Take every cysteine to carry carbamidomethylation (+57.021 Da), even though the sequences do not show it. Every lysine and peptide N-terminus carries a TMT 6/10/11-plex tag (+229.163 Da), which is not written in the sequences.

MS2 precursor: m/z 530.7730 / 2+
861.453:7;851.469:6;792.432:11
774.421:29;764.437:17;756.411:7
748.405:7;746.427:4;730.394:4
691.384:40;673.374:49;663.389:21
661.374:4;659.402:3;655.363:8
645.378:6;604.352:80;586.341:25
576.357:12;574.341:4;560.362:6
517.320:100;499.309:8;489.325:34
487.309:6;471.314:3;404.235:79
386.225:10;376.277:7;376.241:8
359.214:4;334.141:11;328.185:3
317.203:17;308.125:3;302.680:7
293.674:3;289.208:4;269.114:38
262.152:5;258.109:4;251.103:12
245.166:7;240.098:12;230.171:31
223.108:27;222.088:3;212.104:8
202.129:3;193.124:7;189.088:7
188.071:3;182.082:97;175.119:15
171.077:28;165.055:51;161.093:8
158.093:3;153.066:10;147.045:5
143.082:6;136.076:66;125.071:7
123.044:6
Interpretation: SSISSTSY
Conf.: 0.98
Close rivals: none in contention
PTMs: only the fixed ones
Mass error: +2.6 ppm
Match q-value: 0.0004
Specificity: one end was not made by the enzyme
Peak labels:
861.453:7 b7-H2O;851.469:6 ?;792.432:11 b6
774.421:29 b6-H2O;764.437:17 a6;756.411:7 ?
748.405:7 ?;746.427:4 ?;730.394:4 ?
691.384:40 b5;673.374:49 b5-H2O;663.389:21 a5
661.374:4 ?;659.402:3 ?;655.363:8 ?
645.378:6 ?;604.352:80 b4;586.341:25 b4-H2O
576.357:12 a4;574.341:4 ?;560.362:6 ?
517.320:100 b3;499.309:8 b3-H2O;489.325:34 a3
487.309:6 ?;471.314:3 ?;404.235:79 b2
386.225:10 b2-H2O;376.277:7 ?;376.241:8 a2
359.214:4 ?;334.141:11 ?;328.185:3 ?
317.203:17 b1;308.125:3 ?;302.680:7 ?
293.674:3 ?;289.208:4 a1;269.114:38 y2
262.152:5 ?;258.109:4 ?;251.103:12 y2-H2O
245.166:7 ?;240.098:12 ?;230.171:31 whole tag
223.108:27 ?;222.088:3 ?;212.104:8 ?
202.129:3 ?;193.124:7 ?;189.088:7 int. ST
188.071:3 ?;182.082:97 y1;175.119:15 ?
171.077:28 int. ST-H2O;165.055:51 ?;161.093:8 int. ST-CO
158.093:3 ?;153.066:10 ?;147.045:5 ?
143.082:6 ?;136.076:66 imm(Y);125.071:7 ?
123.044:6 ?

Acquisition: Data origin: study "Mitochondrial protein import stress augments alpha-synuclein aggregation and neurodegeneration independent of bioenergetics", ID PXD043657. The sample was taken from Mus musculus. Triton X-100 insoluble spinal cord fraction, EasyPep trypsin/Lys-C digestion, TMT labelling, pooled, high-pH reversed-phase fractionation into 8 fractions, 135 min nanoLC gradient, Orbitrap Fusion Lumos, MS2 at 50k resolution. Conditions of this sample: material: spinal cord, Triton X-100 insoluble fraction; extract: 0.5% Triton X-100 insoluble fraction. The proteins underwent trypsin digestion. Data were collected on Orbitrap Fusion Lumos.